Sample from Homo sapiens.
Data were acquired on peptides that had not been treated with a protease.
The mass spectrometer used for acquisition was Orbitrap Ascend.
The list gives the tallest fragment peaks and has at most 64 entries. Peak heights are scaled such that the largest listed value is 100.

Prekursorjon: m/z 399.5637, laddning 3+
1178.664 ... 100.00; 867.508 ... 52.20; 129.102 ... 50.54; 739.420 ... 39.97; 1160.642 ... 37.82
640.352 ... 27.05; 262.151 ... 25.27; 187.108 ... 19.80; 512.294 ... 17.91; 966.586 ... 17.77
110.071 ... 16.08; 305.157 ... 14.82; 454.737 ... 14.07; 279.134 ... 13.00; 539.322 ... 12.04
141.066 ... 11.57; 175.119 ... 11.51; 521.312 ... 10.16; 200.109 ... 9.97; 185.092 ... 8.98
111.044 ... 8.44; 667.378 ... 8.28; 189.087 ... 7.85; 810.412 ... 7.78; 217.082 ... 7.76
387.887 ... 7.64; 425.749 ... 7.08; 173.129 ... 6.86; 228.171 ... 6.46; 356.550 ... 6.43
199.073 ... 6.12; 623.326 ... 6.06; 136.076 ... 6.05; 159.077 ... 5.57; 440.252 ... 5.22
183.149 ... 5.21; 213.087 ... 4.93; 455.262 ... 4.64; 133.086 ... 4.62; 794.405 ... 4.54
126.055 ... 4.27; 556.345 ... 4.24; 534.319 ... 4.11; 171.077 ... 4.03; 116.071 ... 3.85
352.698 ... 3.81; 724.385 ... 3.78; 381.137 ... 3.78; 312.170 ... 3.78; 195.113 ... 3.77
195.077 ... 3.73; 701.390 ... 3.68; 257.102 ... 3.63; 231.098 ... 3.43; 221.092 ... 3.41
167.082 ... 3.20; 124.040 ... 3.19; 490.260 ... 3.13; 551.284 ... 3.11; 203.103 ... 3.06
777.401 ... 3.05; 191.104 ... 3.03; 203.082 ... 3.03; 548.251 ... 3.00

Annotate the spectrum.
y1: 175.119
y2: 262.151
y3++: 200.109
y4: 512.294
y5: 640.352
y6: 739.420
y7: 867.508
y8: 966.586
y9++: 534.319
y9+++: 356.550
b2: 231.098
y3-H2O++: 191.104
y5-NH3: 623.326
y5-NH3++: 312.170
y7-NH3++: 425.749
b2-H2O: 213.087
b4-H2O: 440.252
b5-H2O: 539.322
b6-H2O: 667.378
a2: 203.103
imm(H): 110.071

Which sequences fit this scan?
{"ETVKVQIHSR": "99%"}